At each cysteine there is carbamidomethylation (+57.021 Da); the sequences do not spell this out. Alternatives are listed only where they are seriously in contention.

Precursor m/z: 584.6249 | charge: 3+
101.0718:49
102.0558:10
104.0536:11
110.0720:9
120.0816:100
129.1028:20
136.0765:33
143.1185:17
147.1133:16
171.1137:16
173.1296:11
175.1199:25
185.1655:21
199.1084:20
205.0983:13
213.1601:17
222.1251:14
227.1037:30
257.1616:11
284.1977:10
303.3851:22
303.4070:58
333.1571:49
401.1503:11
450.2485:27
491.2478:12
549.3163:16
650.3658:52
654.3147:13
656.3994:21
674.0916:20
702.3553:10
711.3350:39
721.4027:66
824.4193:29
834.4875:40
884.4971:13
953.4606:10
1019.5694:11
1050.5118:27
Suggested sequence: VAEGMTLPELGYTQDK
Reliability: very high, 99%
Chemical formula: C76H122N18O27S | Precursor mass error: +4.6 ppm | Share of listed intensity explained: 31% | Bonds covered: 8 of 15 | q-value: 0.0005 | Source protein: Pyruvate carboxylase (Pcb, Q0E9E2) | Position in protein: 353-368 | Species: Drosophila melanogaster | Measured neutral mass: 1750.853 Da | Order taken from the database: V1-A2, E3-L7, T13-D15
Assigned peaks: 101.0718 is Q immonium, 102.0558 is E immonium, 104.0536 is M immonium, 129.1028 is y1-H2O, 136.0765 is Y immonium, 143.1185 is a2, 147.1133 is y1, 171.1137 is b2, 491.2478 is y4, 654.3147 is y5, 702.3553 is b7, 711.3350 is y6, 824.4193 is y7, 953.4606 is y8, 1050.5118 is y9

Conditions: This sample is of Drosophila melanogaster origin. Peptides were produced with trypsin as the protease. The technique used to fragment the peptides was HCD.